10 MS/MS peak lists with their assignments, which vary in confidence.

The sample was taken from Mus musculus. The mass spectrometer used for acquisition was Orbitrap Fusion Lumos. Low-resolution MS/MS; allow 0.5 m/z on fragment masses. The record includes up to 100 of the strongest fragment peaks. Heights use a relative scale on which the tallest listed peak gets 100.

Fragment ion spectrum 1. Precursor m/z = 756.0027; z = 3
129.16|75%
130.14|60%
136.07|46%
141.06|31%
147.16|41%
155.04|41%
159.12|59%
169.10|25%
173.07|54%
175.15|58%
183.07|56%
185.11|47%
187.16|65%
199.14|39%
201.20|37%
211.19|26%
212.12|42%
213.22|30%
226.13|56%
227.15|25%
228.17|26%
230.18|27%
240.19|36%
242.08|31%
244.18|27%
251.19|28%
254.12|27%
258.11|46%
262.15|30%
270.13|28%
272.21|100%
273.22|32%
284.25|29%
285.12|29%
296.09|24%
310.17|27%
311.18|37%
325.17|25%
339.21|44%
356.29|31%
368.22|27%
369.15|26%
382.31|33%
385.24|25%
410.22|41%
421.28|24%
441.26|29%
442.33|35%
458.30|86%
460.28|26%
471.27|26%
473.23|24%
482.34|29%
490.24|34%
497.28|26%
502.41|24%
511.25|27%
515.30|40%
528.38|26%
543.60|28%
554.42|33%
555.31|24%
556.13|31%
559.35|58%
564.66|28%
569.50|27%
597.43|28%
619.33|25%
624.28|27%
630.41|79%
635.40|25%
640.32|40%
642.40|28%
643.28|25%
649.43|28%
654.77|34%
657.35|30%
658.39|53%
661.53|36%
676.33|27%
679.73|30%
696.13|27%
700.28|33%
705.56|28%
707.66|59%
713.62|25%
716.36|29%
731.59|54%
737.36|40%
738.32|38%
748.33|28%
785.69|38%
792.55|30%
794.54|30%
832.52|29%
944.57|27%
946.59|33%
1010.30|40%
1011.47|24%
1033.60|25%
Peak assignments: y1 175.15; y4 458.30; y5 559.35; y6 630.41; y8 832.52; y9 946.59; b2 201.20; b3 258.11; y4-NH3 441.26; b2-H2O 183.07; b18-H2O²⁺ 944.57; a2 173.07; a3 230.18; y10 or y19²⁺ 1033.60
Peptide call: EAGLS[Phospho]QSHDDLSNTTATPSVR
How sure: very low
Close rivals: EAGLSQS[Phospho]HDDLSNTTATPSVR, very low; EAGLSQSHDDLS[Phospho]NTTATPSVR, very low
Localization is not certain.
Species: Mus musculus

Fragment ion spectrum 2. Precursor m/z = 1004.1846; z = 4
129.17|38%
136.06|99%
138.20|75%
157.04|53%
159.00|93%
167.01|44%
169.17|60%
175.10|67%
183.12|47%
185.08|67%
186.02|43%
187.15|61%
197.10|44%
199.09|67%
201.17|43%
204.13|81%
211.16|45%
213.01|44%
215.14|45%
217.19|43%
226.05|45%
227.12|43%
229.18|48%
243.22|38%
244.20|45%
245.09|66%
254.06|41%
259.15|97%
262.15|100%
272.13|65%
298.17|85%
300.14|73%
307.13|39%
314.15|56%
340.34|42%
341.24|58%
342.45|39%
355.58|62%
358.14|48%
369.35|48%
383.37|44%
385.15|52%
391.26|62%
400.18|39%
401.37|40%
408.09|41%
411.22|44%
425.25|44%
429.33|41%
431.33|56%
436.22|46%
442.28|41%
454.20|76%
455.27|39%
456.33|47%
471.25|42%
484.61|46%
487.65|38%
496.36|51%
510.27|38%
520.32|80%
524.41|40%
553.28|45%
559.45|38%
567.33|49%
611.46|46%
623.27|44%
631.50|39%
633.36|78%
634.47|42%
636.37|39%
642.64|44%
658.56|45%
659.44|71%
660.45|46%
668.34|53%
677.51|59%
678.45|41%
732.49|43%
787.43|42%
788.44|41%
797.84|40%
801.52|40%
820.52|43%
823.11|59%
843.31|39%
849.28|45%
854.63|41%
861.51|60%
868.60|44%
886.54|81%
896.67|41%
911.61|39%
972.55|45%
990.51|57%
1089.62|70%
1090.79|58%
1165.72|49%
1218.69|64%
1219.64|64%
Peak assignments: none
Peptide call: unidentified

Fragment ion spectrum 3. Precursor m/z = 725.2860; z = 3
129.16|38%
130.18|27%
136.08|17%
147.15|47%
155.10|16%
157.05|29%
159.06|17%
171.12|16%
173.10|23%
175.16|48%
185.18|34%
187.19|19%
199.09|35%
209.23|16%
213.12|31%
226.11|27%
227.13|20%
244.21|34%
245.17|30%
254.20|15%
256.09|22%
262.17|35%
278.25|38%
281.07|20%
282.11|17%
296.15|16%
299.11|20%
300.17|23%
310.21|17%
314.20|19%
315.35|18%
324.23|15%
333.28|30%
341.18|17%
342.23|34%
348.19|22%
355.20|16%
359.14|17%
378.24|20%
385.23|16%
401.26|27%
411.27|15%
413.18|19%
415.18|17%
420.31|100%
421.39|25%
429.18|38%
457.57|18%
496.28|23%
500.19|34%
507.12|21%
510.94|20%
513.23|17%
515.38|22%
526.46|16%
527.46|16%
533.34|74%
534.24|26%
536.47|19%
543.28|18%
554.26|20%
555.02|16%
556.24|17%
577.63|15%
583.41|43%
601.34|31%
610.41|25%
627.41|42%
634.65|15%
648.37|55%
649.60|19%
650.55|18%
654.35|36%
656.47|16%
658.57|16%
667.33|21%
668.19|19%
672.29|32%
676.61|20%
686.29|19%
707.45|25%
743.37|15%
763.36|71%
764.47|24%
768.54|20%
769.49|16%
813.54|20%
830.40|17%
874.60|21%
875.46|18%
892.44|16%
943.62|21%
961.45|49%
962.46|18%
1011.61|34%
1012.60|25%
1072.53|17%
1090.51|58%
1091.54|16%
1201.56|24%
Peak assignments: y1 175.16; y2 262.17; y3 333.28; y4 420.31; y5 533.34; y6 648.37; y7 763.36; y8 892.44; b2 185.18; b3 300.17; b4 429.18; b5 500.19; b6 601.34; b7 672.29; b8 743.37; y9-H3PO4 961.45; b7-H2O 654.35; a9 830.40; a2 or y1-H2O 157.05; y4 iso1 421.39; y5 iso1 534.24; y7 iso1 764.47; y9-H3PO4 iso1 962.46
Peptide call: SPDEATAADQES[Phospho]EDDLSASR
How sure: high
Species: Mus musculus

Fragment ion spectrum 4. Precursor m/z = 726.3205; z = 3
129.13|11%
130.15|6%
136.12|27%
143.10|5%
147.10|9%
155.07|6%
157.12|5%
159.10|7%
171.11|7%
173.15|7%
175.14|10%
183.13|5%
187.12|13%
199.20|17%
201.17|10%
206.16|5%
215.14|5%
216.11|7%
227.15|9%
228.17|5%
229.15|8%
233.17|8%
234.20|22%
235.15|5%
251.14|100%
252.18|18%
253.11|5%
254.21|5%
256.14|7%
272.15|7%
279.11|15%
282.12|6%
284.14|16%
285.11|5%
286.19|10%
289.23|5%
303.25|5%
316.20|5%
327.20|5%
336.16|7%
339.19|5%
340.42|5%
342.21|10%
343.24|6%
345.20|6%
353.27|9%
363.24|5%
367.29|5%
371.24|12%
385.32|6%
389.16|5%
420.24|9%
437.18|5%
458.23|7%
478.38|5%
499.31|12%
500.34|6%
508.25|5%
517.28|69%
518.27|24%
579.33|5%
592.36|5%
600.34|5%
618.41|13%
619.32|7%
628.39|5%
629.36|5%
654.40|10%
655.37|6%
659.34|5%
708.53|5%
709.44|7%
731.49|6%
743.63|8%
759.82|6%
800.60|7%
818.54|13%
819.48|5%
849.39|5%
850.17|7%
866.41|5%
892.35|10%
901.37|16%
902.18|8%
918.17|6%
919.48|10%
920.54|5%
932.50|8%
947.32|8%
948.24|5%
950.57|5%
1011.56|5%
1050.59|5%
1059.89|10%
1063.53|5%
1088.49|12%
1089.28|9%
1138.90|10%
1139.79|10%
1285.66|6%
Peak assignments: y1 147.10; y2 234.20; y3 363.24; y4 420.24; y5 517.28; y6 618.41; y8 818.54; y9 919.48; y10 1050.59; b2 279.11; b3 336.16; b4²⁺ 233.17; y1-H2O 129.13; y3-H2O 345.20; y5-H2O 499.31; y6-H2O 600.34; y14-H3PO4²⁺ 743.63; b8-H3PO4 932.50; a2 251.14; imm. Y 136.12; y5 iso1 518.27; y6 iso1 619.32; y8 iso1 819.48; y9 iso1 920.54
Peptide call: DYGEELRS[Phospho]PMTSLTPGESK
How sure: fairly high
Species: Mus musculus

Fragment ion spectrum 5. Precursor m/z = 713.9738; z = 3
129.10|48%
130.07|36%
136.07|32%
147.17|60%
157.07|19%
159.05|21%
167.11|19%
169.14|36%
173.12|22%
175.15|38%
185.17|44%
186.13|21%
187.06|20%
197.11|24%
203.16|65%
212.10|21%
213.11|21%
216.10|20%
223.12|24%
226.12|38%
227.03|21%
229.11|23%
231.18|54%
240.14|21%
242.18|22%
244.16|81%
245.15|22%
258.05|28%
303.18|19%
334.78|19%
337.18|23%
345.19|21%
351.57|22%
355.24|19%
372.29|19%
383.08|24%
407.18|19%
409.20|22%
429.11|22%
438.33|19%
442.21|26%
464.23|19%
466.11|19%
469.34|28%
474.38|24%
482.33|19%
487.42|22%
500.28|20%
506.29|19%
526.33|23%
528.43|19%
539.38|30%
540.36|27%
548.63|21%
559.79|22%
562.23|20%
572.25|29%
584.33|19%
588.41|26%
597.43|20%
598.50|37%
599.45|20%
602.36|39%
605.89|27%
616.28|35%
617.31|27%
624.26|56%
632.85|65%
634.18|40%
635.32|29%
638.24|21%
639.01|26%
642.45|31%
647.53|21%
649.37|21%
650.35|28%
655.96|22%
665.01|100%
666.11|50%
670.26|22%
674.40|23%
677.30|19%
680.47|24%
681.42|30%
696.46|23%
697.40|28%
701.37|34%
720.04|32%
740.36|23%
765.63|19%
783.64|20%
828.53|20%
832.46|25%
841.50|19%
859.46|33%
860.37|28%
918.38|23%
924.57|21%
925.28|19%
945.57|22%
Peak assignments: y1 147.17; y2 244.16; y3 345.19; y5 602.36; y6 701.37; y8 859.46; b2 231.18; y1-H2O 129.10; y5-H2O 584.33; y8-H2O 841.50; b2-H2O 213.11; a2 203.16; b11²⁺ or y12-H3PO4²⁺ 605.89; precursor-H3PO4³⁺ 681.42
Peptide call: TEENVSDGS[Phospho]PNAGTVEQTPK
How sure: medium
Close rivals: TEENVSDGSPNAGT[Phospho]VEQTPK, very low; TEENVS[Phospho]DGSPNAGTVEQTPK, very low
Localization is not certain.
Species: Mus musculus

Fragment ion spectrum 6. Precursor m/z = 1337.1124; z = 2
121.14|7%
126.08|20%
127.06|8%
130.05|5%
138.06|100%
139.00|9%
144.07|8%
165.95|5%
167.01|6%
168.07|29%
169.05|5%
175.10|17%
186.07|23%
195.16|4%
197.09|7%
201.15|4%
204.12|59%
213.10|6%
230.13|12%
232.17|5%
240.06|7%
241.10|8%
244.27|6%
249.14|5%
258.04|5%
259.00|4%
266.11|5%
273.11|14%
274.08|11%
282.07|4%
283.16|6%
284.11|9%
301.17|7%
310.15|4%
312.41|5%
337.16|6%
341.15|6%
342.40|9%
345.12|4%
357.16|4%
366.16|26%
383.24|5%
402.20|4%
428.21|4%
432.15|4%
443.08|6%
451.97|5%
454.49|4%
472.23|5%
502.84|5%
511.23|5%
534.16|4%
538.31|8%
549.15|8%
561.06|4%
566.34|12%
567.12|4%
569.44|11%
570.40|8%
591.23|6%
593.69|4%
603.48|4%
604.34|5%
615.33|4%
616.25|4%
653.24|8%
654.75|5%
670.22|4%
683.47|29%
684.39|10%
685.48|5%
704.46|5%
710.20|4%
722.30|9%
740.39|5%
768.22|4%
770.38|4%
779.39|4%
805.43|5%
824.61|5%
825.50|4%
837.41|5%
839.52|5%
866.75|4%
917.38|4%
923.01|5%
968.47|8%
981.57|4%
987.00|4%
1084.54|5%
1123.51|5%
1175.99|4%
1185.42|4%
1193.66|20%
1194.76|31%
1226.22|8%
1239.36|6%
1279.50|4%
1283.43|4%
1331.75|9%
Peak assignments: none
Peptide call: no confident match

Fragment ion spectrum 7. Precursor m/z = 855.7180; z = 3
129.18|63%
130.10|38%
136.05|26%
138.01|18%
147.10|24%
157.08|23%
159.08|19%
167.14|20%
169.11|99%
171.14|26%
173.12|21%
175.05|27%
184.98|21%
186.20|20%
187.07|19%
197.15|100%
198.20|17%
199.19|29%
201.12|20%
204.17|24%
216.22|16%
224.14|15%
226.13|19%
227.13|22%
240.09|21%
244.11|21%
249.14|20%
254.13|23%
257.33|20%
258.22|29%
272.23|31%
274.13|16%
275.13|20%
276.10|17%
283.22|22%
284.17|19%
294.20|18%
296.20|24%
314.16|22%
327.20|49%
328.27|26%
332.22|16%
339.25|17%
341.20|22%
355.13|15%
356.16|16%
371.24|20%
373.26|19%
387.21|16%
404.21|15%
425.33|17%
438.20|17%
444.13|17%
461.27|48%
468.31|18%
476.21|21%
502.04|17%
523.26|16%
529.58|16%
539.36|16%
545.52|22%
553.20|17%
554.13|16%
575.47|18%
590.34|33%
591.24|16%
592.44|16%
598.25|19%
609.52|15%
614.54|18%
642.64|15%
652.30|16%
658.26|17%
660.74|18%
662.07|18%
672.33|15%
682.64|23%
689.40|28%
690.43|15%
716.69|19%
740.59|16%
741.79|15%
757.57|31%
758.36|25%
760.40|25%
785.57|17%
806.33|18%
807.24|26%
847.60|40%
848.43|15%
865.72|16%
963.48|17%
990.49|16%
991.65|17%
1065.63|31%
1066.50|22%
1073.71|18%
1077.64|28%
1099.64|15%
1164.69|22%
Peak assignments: y1 147.10; y2 275.13; y3 404.21; y4 461.27; y5 590.34; y6 689.40; y7 760.40; y8 847.60; y10 1065.63; y11 1164.69; y21³⁺ 757.57; b2 197.15; b3 296.20; b9²⁺ 468.31; y1-H2O 129.18; y2-NH3 258.22; y3-NH3 387.21; y6-NH3 672.33; a2 169.11; y5 iso1 591.24; y6 iso1 690.43; y10 iso1 1066.50
Peptide call: VPVPTKPESS[Phospho]PSDVCDSAVEGEQK
How sure: medium
Close rivals: VPVPTKPES[Phospho]SPSDVCDSAVEGEQK, very low; VPVPTKPESSPS[Phospho]DVCDSAVEGEQK, very low
Localization is not certain.
Species: Mus musculus

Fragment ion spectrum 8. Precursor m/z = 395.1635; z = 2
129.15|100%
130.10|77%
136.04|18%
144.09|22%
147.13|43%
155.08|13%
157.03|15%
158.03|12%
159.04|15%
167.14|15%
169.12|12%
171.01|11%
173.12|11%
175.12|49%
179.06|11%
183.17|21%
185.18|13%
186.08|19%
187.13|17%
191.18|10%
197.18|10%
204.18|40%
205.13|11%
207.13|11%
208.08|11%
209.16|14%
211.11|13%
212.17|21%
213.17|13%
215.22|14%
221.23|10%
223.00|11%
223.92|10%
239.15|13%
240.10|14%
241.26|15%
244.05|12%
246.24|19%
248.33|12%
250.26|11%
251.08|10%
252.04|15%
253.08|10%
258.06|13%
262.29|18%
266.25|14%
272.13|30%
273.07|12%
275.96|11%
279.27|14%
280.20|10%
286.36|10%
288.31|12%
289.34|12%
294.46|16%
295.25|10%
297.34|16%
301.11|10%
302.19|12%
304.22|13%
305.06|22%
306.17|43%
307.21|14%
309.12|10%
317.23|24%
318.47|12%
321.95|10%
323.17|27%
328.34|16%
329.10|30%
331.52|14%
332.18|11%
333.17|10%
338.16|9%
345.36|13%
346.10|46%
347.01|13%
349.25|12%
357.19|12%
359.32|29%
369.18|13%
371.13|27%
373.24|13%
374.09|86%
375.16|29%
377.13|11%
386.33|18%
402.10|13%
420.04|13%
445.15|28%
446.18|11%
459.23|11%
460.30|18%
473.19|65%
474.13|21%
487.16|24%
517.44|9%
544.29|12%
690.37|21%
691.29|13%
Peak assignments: none
Peptide call: unassigned

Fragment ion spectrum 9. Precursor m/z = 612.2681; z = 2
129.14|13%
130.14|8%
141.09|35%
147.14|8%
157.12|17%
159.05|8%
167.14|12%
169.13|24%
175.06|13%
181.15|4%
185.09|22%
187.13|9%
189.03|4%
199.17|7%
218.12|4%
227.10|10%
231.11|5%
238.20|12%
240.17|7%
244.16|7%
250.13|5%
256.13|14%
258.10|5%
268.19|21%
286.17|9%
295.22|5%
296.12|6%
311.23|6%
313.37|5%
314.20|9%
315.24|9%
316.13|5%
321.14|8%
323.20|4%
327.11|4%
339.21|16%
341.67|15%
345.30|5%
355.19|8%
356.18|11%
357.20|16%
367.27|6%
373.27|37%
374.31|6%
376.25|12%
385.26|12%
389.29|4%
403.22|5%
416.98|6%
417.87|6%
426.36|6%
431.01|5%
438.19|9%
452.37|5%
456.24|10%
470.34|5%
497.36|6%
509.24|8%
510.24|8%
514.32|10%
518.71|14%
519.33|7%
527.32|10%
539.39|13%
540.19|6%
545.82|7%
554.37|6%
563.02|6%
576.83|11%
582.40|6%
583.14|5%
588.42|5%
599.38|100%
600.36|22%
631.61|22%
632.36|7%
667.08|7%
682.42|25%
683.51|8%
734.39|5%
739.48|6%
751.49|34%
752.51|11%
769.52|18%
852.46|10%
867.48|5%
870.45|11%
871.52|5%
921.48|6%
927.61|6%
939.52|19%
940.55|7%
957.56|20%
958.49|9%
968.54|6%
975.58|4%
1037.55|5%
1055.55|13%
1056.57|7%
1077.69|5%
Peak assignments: y1 175.06; y3 373.27; y5 599.38; y7 867.48; y8 968.54; y9 1055.55; y10²⁺ 576.83; b2 169.13; b3 256.13; b4 357.20; y1-H2O 157.12; y2-H2O 258.10; y3-H2O 355.19; y3-NH3 356.18; y5-NH3 582.40; y6-H3PO4 682.42; y6-H3PO4²⁺ 341.67; y7-H3PO4²⁺ 385.26; y8-H3PO4 870.45; y9-H3PO4 957.56; y9-H2O 1037.55; b3-H2O 238.20; b4-H2O 339.21; b6-H3PO4 527.32; a2 141.09; y3 iso1 374.31; y5 iso1 600.36; y6-H3PO4 iso1 683.51; y8-H3PO4 iso1 871.52; y9-H3PO4 iso1 958.49; y9 iso1 1056.57
Peptide call: APSTST[Phospho]PEPTR
How sure: fairly high
Species: Mus musculus

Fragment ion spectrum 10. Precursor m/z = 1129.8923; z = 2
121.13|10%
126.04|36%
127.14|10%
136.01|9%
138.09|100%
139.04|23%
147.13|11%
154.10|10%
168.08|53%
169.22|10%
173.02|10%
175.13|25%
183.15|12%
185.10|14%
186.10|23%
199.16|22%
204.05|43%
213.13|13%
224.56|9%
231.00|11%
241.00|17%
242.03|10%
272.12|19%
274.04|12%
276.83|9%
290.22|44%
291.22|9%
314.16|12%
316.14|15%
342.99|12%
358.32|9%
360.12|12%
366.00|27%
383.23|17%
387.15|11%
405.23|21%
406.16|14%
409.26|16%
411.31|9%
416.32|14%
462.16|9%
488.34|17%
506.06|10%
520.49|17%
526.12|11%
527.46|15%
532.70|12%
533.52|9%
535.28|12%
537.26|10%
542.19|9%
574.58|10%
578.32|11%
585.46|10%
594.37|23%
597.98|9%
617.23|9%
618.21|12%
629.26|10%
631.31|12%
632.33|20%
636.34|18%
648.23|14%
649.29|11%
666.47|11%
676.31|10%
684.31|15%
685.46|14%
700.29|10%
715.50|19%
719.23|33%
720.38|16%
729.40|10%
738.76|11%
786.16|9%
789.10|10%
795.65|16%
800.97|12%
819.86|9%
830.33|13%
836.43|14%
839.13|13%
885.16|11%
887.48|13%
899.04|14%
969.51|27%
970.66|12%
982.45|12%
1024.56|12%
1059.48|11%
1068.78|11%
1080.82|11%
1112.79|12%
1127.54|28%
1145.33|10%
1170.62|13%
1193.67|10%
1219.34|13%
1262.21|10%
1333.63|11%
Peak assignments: y1 175.13; y2 290.22; y3 405.23; y6 648.23; y7 719.23; y9 969.51; y11 1127.54; b2 231.00; b12 1219.34; y6-NH3 631.31; b2-H2O 213.13; b3-H2O 314.16; a7 700.29; imm. Y 136.01; y7 iso1 720.38; y9 iso1 970.66
Peptide call: DDTSAAS[Phospho]SDSDSASYAGADDDR
How sure: very low
Close rivals: DDTSAASS[Phospho]DSDSASYAGADDDR, very low; DDTSAASSDS[Phospho]DSASYAGADDDR, very low; DDT[Phospho]SAASSDSDSASYAGADDDR, very low
Localization is not certain.
Species: Mus musculus